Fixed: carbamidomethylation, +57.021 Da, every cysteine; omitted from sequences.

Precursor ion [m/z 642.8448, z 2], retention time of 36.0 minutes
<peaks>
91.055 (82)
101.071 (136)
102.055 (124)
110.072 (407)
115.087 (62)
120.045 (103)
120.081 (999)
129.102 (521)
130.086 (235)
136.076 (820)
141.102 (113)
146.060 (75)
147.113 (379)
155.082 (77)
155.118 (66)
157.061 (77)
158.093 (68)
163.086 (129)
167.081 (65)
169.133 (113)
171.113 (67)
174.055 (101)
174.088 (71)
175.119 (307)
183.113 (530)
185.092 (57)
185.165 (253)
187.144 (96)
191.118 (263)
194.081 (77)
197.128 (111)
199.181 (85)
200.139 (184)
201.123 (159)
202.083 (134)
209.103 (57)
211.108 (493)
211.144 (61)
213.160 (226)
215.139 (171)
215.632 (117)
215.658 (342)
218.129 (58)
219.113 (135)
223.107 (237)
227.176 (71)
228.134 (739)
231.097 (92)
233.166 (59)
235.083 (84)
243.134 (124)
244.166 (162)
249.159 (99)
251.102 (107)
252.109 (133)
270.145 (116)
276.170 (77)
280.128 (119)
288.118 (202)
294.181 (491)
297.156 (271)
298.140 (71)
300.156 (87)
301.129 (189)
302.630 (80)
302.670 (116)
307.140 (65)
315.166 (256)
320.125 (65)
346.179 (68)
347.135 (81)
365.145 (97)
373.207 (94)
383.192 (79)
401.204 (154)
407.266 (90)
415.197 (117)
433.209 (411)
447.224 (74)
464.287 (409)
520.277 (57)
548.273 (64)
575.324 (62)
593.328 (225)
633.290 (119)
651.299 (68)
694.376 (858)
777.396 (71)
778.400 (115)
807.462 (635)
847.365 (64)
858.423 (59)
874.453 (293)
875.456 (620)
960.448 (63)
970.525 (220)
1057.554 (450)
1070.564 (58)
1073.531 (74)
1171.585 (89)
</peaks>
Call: LNSYITEGLFK (confidence 99%)
Matched intensity: 55%; Bonds covered: 9 of 10; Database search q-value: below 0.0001; Protein: Expressed conserved protein (EmuJ_000573000, A0A068Y567); Taxon: Echinococcus multilocularis; Measured neutral mass: 1283.675 Da
What each peak is: {"120.081": "F immonium", "694.376": "y6", "136.076": "Y immonium", "228.134": "b2", "807.462": "y7", "129.102": "y1-18", "211.108": "b2-17", "294.181": "y2", "1057.554": "y9", "464.287": "y4", "147.113": "y1", "297.156": "b3-18", "315.166": "b3", "223.107": "internal-SY-28", "130.086": "y1-17", "593.328": "y5", "970.525": "y8", "288.118": "internal-TEG", "200.139": "a2", "215.139": "internal-IT", "401.204": "internal-ITEG", "202.083": "internal-NS", "102.055": "E immonium", "197.128": "internal-IT-18", "251.102": "internal-SY", "365.145": "internal-NSY", "187.144": "internal-IT-28", "231.097": "internal-TE", "407.266": "y3", "300.156": "internal-EGL", "347.135": "internal-NSY-18", "276.170": "y2-18", "447.224": "internal-EGLF", "298.140": "b3-17", "174.088": "internal-NS-28", "171.113": "internal-GL", "575.324": "y5-18", "520.277": "y9-18(2+)"}

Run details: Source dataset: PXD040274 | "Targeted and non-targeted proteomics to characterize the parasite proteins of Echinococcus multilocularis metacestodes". Origin (species): Echinococcus multilocularis. The digestion used trypsin. Peptides were fragmented with HCD.